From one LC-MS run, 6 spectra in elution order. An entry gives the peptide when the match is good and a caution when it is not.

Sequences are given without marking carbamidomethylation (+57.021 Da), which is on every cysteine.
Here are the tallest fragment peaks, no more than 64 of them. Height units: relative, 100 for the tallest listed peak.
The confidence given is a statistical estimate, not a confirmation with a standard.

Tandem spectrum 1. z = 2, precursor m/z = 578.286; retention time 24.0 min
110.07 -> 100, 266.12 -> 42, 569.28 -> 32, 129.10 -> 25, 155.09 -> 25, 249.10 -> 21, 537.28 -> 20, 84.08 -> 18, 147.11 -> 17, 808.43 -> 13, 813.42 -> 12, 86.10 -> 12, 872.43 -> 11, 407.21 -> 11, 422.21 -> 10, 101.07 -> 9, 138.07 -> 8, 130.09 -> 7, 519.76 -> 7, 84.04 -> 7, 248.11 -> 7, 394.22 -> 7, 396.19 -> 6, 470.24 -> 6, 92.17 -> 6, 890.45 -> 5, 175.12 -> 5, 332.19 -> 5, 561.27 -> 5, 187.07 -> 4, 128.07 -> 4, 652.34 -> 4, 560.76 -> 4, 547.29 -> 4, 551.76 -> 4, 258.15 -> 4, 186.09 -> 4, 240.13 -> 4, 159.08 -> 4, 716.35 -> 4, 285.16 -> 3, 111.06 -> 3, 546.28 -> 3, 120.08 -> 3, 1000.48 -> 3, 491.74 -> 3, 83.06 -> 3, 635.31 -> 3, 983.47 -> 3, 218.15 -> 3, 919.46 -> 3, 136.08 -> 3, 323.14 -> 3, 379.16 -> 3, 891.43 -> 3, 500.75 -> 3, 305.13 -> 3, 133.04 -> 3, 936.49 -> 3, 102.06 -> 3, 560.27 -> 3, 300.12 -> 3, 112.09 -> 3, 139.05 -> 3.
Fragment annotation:
y1 175.12
b2 266.12
b3 323.14
b4 422.21
b2-H2O 248.11
b2-NH3 249.10
b3-H2O 305.13
a1 101.07
a4 394.22
precursor-H2O++ 569.28
Q-NH3 immonium 84.04
H immonium 110.07
R-NH3 immonium 112.09
C(cam) immonium 133.04
Y immonium 136.08
Proposed peptide: QHGVHYVCR, probability 0.30; alternatively another sequence or form, probability 0.70
Measured neutral mass: 1154.557 Da

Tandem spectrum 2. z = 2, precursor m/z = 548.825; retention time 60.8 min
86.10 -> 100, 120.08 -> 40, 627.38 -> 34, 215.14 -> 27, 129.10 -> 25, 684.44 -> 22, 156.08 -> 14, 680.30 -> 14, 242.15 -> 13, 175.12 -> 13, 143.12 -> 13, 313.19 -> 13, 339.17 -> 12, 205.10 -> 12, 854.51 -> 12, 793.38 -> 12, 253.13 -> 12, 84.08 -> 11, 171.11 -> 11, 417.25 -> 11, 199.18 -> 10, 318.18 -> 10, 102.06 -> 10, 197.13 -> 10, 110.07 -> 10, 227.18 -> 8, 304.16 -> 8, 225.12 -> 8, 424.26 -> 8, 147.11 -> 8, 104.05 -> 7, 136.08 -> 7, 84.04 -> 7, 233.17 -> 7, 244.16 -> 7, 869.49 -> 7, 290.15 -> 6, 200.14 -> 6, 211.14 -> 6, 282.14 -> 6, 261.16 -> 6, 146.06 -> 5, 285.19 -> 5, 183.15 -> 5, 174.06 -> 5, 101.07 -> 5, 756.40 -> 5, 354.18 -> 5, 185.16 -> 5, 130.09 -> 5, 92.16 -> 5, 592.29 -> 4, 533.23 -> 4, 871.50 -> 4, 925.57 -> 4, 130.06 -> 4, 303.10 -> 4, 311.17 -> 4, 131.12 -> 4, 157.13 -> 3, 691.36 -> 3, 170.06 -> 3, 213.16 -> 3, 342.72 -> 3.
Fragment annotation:
y1 147.11
y2 261.16
y3 318.18
y4 417.25
y6 627.38
y9 854.51
y1-H2O 129.10
y1-NH3 130.09
b2-H2O 225.12
b3-H2O 282.14
b4-H2O 339.17
a1 102.06
a2 215.14
E-H2O immonium 84.04
K-NH3 immonium 84.08
L/I immonium 86.10
Proposed peptide: ELGGIPIVGNK, probability 0.95
Share of listed intensity explained: 43%
Cleavages seen: 6 of 10
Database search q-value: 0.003
Measured neutral mass: 1095.635 Da

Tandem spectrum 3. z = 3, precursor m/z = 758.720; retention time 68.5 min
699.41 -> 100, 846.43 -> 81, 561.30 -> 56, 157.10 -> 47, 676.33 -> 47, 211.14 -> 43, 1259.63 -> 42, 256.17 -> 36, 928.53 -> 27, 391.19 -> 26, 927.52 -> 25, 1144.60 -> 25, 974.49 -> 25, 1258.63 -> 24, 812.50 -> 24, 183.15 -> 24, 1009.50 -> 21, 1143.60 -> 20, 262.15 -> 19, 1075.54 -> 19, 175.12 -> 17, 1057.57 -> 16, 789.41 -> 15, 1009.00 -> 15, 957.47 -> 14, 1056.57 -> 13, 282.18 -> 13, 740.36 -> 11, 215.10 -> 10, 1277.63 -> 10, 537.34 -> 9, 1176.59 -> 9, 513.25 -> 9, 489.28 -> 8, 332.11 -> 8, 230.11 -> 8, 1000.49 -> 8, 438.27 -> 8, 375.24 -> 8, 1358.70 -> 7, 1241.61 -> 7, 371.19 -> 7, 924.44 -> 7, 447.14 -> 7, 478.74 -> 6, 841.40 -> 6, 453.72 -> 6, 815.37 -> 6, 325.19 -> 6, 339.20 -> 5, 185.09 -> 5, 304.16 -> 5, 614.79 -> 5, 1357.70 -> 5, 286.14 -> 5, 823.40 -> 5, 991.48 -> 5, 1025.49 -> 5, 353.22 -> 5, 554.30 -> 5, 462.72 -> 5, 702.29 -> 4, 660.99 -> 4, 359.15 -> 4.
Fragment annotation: none
Proposed peptide: unidentified
Measured neutral mass: 2273.138 Da

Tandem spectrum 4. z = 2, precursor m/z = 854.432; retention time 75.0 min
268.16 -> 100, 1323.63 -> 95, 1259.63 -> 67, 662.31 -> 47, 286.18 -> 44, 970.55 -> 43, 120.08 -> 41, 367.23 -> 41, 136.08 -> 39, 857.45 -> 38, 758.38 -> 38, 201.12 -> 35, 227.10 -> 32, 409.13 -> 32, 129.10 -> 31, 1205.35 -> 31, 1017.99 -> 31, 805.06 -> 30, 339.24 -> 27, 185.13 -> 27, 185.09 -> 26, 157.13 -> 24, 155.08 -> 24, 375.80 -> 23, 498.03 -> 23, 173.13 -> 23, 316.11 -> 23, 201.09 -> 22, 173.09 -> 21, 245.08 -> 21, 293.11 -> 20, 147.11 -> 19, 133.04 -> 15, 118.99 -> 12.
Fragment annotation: none
Proposed peptide: no peptide assigned
Measured neutral mass: 1706.849 Da

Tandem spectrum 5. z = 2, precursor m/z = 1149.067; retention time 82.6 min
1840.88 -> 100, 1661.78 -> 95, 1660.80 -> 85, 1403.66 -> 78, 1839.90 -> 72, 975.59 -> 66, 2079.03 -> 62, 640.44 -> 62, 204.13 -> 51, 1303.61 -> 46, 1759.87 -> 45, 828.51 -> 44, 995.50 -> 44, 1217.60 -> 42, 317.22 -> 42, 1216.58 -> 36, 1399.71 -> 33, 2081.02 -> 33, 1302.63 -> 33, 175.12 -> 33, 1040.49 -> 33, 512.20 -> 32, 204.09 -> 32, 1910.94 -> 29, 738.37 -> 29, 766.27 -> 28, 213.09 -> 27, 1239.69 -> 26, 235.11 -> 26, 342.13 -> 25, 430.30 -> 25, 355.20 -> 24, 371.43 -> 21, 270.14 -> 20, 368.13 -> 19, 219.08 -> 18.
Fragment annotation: none
Proposed peptide: no confident match
Measured neutral mass: 2296.119 Da

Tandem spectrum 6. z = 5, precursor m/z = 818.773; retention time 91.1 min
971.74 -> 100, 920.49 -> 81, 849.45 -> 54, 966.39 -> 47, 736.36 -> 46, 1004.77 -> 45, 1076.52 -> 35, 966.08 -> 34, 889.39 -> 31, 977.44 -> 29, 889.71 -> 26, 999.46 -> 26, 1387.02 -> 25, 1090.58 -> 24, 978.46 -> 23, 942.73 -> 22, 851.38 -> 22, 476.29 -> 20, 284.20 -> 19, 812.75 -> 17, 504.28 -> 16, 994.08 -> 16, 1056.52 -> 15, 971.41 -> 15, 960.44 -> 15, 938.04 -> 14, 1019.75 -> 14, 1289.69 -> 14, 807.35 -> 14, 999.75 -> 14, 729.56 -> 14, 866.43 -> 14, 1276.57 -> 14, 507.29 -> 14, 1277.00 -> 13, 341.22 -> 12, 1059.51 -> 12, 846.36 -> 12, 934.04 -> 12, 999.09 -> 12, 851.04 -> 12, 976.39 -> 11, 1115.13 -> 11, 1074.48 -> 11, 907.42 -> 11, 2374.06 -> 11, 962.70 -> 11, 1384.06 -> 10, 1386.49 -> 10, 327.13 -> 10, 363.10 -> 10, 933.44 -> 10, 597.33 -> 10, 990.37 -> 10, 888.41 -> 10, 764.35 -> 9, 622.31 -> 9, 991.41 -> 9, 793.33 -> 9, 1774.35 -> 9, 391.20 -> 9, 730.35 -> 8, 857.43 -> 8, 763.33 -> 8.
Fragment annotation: none
Proposed peptide: unassigned
Measured neutral mass: 4088.829 Da

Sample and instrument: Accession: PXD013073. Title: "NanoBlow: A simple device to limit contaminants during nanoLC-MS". The sample was taken from Mus musculus. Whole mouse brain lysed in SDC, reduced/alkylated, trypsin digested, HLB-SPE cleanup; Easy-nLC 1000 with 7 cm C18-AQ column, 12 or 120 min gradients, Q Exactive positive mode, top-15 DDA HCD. Conditions of this sample: material: brain tryptic digest; dose: 100 ng peptide injected. The proteins had been digested by trypsin. Instrument: Q Exactive, HCD.